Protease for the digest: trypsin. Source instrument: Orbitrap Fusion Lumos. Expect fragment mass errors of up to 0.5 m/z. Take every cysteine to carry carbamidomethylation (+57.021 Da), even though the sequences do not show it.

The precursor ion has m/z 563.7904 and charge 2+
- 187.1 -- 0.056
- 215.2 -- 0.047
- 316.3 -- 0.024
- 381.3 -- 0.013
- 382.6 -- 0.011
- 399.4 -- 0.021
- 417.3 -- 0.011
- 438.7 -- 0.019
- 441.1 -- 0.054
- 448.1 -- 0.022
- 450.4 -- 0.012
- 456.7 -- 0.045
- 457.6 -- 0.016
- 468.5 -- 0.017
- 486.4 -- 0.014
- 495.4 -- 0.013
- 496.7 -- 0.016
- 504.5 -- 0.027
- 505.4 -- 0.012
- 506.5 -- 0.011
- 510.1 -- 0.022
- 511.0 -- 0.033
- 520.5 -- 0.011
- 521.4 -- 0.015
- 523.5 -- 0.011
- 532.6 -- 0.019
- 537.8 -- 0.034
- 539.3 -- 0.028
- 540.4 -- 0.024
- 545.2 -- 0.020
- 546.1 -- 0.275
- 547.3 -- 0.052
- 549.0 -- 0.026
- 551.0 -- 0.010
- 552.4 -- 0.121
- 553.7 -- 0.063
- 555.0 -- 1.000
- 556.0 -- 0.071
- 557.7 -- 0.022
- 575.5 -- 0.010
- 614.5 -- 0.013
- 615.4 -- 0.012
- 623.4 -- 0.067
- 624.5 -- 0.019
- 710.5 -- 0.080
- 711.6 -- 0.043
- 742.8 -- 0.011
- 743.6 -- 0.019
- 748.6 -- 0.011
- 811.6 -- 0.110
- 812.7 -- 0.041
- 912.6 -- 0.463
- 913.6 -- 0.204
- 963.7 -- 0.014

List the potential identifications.
TLTTSAGNSFK
Est. probability: 99%

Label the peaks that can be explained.
- 215.2: b2+
- 316.3: b3+
- 399.4: b4-H2O+
- 495.4: y4+
- 504.5: b5+
- 505.4: b5+ 13C
- 552.4: y5+
- 555.0: p-H2O++
- 623.4: y6+
- 624.5: y6+ 13C
- 710.5: y7+
- 711.6: y7+ 13C
- 811.6: y8+
- 812.7: y8+ 13C
- 912.6: y9+
- 913.6: y9+ 13C

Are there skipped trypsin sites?
No, none.

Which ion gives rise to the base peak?
m/z 555.0 is assigned as p-H2O++, that is, the whole peptide after loss of water.

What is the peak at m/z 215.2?
That peak, m/z 215.2, is b2+: the first 2 residues (TL), charge 1+.

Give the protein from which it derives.
monodehydroascorbate reductase (NADH) (SELMODRAFT_145962, D8RCP5), residues 104 to 114 (not unique: other genes encoding it, 1).